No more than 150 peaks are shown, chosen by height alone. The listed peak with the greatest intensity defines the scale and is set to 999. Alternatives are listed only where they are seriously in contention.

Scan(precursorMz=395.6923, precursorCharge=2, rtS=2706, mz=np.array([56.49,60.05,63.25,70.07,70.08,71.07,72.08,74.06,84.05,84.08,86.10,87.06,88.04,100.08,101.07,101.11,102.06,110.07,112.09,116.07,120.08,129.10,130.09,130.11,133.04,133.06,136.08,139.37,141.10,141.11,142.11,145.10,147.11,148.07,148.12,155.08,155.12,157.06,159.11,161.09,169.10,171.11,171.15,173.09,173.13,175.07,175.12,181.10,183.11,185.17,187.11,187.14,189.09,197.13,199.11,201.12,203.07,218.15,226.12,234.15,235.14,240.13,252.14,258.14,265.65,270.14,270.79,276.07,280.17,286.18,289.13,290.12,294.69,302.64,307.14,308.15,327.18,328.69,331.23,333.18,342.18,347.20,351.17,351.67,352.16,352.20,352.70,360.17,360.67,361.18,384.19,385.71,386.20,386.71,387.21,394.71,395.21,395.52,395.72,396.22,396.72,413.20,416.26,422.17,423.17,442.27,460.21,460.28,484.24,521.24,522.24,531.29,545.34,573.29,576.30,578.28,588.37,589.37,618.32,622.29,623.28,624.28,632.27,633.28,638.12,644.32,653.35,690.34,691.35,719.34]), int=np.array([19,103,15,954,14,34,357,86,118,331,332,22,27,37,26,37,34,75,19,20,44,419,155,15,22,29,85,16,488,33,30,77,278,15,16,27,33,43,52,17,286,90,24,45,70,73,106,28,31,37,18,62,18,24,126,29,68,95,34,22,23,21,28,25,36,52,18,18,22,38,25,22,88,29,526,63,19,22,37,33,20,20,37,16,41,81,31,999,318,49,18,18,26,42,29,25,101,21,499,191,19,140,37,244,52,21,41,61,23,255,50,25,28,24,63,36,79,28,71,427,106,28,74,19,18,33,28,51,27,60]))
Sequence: APTVDC[Carbamidomethyl]K, probability 99%
Calculated mass: 789.3691 Da | Bond coverage: 6 of 6 | Protein match: Low-affinity Fe(2+) transport protein (FET4, P40988) | Species: Saccharomyces cerevisiae | Residues the ladder does not order: none
Assignments:
  70.07 imm P
  71.07 imm P isotope
  72.08 imm V
  74.06 imm T
  84.08 imm K-NH3
  88.04 imm D
  101.11 imm K
  129.10 y1-H2O+
  130.09 y1-NH3+
  130.11 y1-H2O+ isotope
  133.04 imm C(cam)
  141.10 a2+
  142.11 a2+ isotope
  147.11 y1+
  148.12 y1+ isotope
  169.10 b2+
  171.11 int. PT-CO
  173.13 int. TV-CO
  181.10 int. PT-H2O
  183.11 int. TV-H2O
  199.11 int. PT
  201.12 int. TV
  252.14 b3-H2O+
  270.14 b3+
  276.07 int. DC[Carbamidomethyl]
  289.13 y2-H2O+
  290.12 y2-NH3+
  302.64 y5-H2O++
  307.14 y2+
  308.15 y2+ isotope
  351.17 y6-H2O++
  351.67 y6-H2O++ isotope
  360.17 y6++
  360.67 y6++ isotope
  361.18 y6++ 2nd isotope
  413.20 int. PTVD
  422.17 y3+
  423.17 y3+ isotope
  484.24 b5+
  521.24 y4+
  522.24 y4+ isotope
  622.29 y5+
  623.28 y5+ isotope
  624.28 y5+ 2nd isotope
  719.34 y6+

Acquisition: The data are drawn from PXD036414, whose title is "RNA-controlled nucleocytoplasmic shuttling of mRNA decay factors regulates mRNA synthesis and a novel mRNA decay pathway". The sample was obtained from Saccharomyces cerevisiae. Experimental condition: treatment: anti-FLAG pull-down (bait Xrn1-FLAG); extract: SDS-PAGE in-gel tryptic digest. Digest: trypsin. Data were collected with HCD fragmentation on Q Exactive.